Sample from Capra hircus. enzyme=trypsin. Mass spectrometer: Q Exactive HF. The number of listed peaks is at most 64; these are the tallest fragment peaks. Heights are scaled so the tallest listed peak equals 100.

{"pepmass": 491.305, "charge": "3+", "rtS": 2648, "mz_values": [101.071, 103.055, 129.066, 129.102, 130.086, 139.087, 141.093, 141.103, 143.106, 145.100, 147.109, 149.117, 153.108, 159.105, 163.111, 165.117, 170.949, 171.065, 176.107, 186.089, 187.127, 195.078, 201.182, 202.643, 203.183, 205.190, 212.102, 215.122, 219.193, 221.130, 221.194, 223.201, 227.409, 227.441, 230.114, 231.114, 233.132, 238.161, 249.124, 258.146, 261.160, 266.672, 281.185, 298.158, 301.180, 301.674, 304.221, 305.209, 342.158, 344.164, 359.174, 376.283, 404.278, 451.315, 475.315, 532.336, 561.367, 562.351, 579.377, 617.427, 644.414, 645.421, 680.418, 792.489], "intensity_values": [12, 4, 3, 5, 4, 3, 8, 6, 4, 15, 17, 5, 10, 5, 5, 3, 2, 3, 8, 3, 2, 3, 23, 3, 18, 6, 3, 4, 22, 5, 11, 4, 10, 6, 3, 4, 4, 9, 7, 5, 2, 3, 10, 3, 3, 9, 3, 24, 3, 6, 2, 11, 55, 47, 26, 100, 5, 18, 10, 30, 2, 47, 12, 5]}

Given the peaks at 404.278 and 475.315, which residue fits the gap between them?
The spacing of 71.037 matches alanine (A), whose residue mass is 71.037.

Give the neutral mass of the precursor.
That works out to 1470.893 Da: (m/z − 1.00728) × 3.

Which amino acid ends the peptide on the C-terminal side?
Lysine, symbol K.

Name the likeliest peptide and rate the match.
{"(+304.21)-VAGLFTQK(+304.21)": "high"}

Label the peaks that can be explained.
101.071 (imm Q); 129.066 (int. AG); 212.102 (int. TQ-H2O); 230.114 (int. TQ); 249.124 (int. FT); 261.160 (int. LF); 305.209 (tag ion); 376.283 (a1); 404.278 (b1); 451.315 (y1); 475.315 (b2); 532.336 (b3); 561.367 (y2-H2O); 562.351 (y2-NH3); 579.377 (y2); 617.427 (a4); 645.421 (b4); 680.418 (y3); 792.489 (b5)